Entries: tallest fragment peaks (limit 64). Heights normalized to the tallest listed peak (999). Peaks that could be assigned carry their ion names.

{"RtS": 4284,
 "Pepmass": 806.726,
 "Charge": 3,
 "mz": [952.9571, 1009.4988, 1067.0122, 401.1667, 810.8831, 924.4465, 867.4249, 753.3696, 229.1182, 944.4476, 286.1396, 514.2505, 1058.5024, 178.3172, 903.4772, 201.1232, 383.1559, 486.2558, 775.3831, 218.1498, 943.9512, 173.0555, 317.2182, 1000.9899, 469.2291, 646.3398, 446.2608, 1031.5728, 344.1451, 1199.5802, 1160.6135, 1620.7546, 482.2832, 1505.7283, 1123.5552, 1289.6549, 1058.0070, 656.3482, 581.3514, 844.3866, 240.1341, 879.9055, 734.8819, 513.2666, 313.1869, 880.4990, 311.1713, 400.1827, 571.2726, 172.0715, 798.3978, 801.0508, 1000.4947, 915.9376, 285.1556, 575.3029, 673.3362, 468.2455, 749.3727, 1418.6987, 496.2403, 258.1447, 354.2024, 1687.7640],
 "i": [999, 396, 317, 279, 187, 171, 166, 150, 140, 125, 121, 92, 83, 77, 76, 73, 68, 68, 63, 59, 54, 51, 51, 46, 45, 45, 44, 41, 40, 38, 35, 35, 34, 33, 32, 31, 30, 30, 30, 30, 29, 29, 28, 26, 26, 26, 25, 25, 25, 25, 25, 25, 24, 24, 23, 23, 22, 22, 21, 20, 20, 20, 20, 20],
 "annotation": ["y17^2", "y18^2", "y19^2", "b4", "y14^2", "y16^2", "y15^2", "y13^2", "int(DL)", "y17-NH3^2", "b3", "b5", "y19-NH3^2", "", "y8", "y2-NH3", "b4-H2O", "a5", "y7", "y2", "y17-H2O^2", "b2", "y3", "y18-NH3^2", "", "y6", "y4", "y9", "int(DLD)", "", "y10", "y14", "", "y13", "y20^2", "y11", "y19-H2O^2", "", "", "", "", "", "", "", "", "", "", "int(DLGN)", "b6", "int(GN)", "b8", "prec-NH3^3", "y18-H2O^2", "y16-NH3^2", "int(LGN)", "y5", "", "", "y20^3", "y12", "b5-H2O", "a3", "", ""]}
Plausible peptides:
#1 GDLDLGNLDSEEEKKEAEEVAK - 0.99
Molecular formula: C100H164N26O43
Share of listed intensity explained: 89%
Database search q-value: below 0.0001
Stretches of unproven order: G1-D2, A21-K22

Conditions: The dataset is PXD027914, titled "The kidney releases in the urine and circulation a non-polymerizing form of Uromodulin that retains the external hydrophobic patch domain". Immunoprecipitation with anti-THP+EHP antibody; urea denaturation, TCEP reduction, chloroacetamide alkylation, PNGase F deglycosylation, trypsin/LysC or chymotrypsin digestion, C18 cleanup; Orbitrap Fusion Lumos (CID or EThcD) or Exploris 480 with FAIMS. Conditions of this sample: organism: Homo sapiens; method: Orbitrap Fusion Lumos, trypsin digest, EThcD. The digest was prepared with trypsin. Fragment ions were generated by HCD.